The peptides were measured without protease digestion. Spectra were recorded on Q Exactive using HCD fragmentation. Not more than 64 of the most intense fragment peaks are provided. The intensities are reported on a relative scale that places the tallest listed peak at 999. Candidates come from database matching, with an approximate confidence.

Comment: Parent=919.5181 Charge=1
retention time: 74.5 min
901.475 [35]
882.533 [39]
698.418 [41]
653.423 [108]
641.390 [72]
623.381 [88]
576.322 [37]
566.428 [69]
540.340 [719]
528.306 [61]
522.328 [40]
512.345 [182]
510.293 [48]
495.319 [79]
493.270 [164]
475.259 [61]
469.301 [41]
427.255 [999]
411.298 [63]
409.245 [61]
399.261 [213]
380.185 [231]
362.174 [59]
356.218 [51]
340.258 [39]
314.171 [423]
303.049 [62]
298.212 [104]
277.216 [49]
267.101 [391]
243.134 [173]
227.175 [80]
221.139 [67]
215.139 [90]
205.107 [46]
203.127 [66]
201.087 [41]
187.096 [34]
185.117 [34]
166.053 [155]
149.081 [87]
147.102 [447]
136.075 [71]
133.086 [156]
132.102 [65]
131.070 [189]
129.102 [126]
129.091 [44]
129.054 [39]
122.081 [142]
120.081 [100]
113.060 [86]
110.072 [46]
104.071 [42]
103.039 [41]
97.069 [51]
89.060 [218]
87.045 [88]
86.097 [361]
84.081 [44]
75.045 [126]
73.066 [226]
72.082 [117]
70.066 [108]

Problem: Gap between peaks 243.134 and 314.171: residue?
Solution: The residue mass of alanine (A) is 71.037, which matches the gap of 71.037.

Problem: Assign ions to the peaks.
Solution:
- 166.053: y(1) +M(+15.99)
- 267.101: y(2) +T
- 380.185: y(3) +I
- 493.270: y(4) +I
- 243.134: b(2) +IE
- 314.171: b(3) +A
- 427.255: b(4) +I
- 540.340: b(5) +I
- 653.423: b(6) +I
- 362.174: y(3)-H2O
- 475.259: y(4)-H2O
- 409.245: b(4)-H2O
- 522.328: b(5)-H2O
- 215.139: a(2)
- 399.261: a(4)
- 512.345: a(5)
- 201.087: internal EA
- 227.175: internal II
- 298.212: internal AII
- 340.258: internal III
- 411.298: internal AIII
- 86.097: immonium L/I

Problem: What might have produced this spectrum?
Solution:
- IEAIIITM(+15.99) (confidence 0.99)

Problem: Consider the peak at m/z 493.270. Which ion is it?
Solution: The signal at m/z 493.270 is annotated y(4): the last 4 residues (IITM), charge 1+.

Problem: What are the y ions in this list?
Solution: y1, y2, y3 and y4.

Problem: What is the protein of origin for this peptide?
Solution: Conserved oligomeric Golgi complex subunit 5 (COG5, Q9UP83), residues 635 to 642.